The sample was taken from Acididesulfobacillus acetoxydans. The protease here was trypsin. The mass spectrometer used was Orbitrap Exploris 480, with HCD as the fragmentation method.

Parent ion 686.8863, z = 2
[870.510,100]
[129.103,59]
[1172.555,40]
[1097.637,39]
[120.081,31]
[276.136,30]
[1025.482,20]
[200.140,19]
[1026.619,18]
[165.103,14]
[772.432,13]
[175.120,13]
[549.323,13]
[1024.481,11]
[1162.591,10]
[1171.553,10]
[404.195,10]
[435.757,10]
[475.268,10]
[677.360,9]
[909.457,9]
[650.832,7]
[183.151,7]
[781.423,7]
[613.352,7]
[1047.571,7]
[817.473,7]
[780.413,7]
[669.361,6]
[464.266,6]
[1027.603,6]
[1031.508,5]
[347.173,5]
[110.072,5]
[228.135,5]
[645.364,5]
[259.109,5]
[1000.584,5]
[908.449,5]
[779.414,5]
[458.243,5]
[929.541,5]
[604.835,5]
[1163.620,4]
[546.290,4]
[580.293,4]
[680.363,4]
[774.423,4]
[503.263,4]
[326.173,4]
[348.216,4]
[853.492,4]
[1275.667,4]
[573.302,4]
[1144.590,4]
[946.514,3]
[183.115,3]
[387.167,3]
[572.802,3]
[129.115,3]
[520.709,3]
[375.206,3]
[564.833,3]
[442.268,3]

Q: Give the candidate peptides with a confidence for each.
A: FQAGVPKVEIER
Estimated confidence: 99%

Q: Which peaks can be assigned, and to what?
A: 120.081 imm F, 129.115 imm R, 175.120 y1+, 228.135 int. AGV, 259.109 b2-NH3+, 276.136 b2+, 347.173 b3+, 387.167 b4-NH3+, 404.195 b4+, 435.757 y7++, 475.268 a5+, 503.263 b5+, 546.290 y4+, 549.323 y10++, 604.835 y11-NH3++, 613.352 y11++, 645.364 y5+, 870.510 y7+, 1097.637 y10+

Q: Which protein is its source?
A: Small ribosomal subunit protein uS3 (rpsC, A0A8S0XVA3), residues 47 to 58.